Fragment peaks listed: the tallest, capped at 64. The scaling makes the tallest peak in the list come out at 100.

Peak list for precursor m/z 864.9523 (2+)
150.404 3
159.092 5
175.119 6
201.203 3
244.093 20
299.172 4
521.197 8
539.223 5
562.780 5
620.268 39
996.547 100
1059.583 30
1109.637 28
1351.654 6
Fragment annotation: 175.12: y1 +R, 996.55: y9, 1109.64: y10 +L, 244.09: b2 +(cam)-AD, 521.20: b4 +YN, 620.27: b5 +V
Proposed sequence: (cam)-ADYNVLPASENPLLR (prob. 40%) / something else (prob. 60%)
Observed mass: 1727.890 Da

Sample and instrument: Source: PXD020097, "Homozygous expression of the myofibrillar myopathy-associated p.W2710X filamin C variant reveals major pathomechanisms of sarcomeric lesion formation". Derived from Mus musculus. Cleaved with trypsin. MS/MS acquired on Q Exactive.